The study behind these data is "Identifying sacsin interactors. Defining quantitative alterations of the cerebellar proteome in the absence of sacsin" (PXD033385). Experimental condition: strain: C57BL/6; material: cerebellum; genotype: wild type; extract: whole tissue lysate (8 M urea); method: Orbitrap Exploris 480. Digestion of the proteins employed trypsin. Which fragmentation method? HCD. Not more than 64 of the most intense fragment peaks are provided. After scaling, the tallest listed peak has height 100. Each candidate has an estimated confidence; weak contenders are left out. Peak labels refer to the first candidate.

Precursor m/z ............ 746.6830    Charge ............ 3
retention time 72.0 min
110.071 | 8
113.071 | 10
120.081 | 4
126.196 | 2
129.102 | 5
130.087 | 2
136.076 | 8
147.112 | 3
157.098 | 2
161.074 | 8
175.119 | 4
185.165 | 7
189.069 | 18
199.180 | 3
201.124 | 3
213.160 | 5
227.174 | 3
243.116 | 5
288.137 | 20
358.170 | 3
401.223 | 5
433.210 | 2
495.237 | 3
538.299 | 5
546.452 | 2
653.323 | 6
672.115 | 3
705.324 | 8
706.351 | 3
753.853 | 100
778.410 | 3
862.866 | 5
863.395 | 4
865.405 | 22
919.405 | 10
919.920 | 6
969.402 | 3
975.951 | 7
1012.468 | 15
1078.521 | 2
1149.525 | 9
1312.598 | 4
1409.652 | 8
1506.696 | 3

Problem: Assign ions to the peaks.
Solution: 753.853 y12++; 865.405 y7; 288.137 b3; 189.069 b2; 1012.468 y8; 919.405 y15++; 1149.525 y9; 161.074 a2; 136.076 immonium Y; 110.071 immonium H; 1409.652 y11; 705.324 y11++; 185.165 int(VL-CO); 975.951 y16++; 653.323 y5; 538.299 y4; 213.160 int(VL); 862.866 y14++; 401.223 b4; 175.119 y1; 120.081 immonium F; 1312.598 y10; 1506.696 y12; 201.124 int(LS); 495.237 int(PPYH); 227.174 int(LL); 199.180 int(LL-CO); 433.210 y7++

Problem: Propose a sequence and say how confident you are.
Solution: GMVLLCDPPYHFPDDLSYR
Match probability: 0.99

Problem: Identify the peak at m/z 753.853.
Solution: The m/z 753.853 peak is y12++, meaning the last 12 residues (PPYHFPDDLSYR), charge 2+.

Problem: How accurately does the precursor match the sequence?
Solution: A theoretical m/z of 746.6835 puts the error at -0.6 ppm.